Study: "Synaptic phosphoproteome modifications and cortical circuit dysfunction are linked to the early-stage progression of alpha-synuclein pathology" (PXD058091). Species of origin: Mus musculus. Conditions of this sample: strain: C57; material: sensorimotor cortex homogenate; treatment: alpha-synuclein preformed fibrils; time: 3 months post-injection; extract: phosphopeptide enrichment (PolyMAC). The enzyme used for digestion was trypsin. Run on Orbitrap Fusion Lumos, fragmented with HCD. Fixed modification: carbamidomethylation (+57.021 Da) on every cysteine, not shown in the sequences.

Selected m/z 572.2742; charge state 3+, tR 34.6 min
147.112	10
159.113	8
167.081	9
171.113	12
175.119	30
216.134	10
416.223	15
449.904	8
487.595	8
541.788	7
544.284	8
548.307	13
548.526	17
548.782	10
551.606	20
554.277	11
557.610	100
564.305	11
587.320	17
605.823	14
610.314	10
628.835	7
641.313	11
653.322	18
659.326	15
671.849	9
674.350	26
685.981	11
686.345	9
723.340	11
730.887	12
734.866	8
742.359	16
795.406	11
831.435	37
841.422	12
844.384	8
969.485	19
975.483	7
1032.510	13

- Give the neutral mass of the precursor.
  1713.801 Da, where the mass equals 3 times (m/z − 1.00728).

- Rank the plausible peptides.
  [Gln->pyro-Glu]-QM[Oxidation]NPYIQVTSHQNR
Confidence: 99%
Other candidates: nothing close

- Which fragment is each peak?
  {"y1": 175.119, "y9(2+)": 541.788, "y4": 554.277, "y5": 641.313, "y11(2+)": 671.849, "y6": 742.359, "y7": 841.422, "y8": 969.485}

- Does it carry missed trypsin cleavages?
  None were missed.